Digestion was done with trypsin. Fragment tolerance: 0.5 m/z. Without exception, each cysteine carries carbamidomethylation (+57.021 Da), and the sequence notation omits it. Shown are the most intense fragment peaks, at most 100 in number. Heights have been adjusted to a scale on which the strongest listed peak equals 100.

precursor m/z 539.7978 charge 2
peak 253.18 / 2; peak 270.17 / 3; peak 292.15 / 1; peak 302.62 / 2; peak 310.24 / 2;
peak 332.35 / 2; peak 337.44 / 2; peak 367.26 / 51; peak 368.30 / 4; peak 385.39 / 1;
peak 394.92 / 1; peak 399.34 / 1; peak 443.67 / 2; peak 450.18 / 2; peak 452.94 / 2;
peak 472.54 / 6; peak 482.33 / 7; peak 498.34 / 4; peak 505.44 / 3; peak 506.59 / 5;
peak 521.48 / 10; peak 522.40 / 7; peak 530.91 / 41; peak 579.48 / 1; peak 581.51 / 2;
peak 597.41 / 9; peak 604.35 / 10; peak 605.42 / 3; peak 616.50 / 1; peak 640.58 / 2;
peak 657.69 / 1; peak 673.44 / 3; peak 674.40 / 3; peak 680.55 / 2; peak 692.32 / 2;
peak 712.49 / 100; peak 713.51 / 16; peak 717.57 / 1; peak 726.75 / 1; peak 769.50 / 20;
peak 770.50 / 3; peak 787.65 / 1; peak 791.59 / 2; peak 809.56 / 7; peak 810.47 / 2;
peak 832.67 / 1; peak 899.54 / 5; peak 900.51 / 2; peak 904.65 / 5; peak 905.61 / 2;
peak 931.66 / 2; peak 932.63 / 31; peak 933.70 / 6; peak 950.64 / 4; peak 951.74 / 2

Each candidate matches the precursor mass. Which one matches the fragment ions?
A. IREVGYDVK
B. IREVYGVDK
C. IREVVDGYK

Select C (IREVVDGYK). b and y ions matched in the spectrum: 7 for A, 7 for B and 14 for C.

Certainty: 0.99
Labelled peaks:
b(6) 712.49
y(3) 367.26
p-H2O++ 530.91
b(8) 932.63
b(7) 769.50
b(6) iso1 713.51
b(5) 597.41
y(7) 809.56
y(4) 482.33
b(8) iso1 933.70
a(8) 904.65
y(3) iso1 368.30
b(4) 498.34
b(7) iso1 770.50
b(2) 270.17
y(5) 581.51
y(7) iso1 810.47